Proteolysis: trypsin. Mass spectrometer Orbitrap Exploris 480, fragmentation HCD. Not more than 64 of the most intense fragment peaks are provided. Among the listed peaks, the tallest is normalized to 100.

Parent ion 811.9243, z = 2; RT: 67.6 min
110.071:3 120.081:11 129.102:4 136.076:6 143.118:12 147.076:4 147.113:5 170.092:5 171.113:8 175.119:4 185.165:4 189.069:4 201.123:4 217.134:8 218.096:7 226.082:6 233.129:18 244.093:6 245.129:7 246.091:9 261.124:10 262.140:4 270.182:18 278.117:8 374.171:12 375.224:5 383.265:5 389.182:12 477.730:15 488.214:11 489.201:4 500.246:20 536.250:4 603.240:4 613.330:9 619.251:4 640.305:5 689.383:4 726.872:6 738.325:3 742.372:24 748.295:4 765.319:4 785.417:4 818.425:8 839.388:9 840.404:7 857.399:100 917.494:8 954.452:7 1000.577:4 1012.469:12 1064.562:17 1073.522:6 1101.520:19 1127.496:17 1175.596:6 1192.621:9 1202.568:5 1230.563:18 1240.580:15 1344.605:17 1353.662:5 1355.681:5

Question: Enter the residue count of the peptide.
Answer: Residues: 14.

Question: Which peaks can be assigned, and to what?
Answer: 147.113 is y1, 262.140 is y2, 375.224 is y3, 689.383 is y6, 818.425 is y7, 917.494 is y8, 1064.562 is y9, 1192.621 is y10, 1355.681 is y11, 726.872 is y12^2, 171.113 is b2, 129.102 is y1-H2O, 1175.596 is y10-NH3, 143.118 is a2, 120.081 is imm F, 136.076 is imm Y

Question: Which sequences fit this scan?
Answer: GIPYQFVENTVLDK (prob. 0.99)

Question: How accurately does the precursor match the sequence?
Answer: The m/z calculates to 811.9249, so the error is -0.7 ppm.

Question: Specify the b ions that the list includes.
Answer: b2.

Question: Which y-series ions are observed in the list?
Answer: y1, y2, y3, y6, y7, y8, y9, y10, y11 and y12.